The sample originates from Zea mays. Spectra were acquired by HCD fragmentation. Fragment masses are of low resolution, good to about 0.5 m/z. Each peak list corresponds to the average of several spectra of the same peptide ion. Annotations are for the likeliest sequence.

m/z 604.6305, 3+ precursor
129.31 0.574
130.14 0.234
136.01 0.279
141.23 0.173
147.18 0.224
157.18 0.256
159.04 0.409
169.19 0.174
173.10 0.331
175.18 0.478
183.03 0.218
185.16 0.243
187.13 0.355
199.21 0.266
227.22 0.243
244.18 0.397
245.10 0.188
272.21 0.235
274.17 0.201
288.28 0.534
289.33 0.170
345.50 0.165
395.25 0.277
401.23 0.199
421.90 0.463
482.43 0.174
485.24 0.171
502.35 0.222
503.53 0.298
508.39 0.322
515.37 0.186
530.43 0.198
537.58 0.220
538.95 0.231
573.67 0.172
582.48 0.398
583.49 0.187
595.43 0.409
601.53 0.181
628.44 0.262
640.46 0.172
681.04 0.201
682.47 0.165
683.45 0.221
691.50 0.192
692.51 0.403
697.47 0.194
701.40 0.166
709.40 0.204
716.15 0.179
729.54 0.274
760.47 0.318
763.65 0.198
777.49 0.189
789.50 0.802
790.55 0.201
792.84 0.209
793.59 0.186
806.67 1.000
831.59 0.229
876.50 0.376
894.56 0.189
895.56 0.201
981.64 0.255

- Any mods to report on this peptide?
  Modifications to report: none.

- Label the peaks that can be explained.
  789.50 [y7]; 288.28 [y2]; 175.18 [y1]; 159.04 [a2]; 595.43 [b12-H2O++]; 692.51 [y6]; 876.50 [b9-H2O]; 187.13 [b2]; 503.53 [b10-H2O++]; 395.25 [y7++]; 628.44 [y11++]; 157.18 [y1-H2O]; 274.17 [b3]; 790.55 [y7 isotope]; 894.56 [b9]

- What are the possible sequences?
  DASLAVHSLEPSSDDLR (confident)

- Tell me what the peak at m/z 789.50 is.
  Peak m/z 789.50 -> y7: the last 7 residues (PSSDDLR), charge 1+.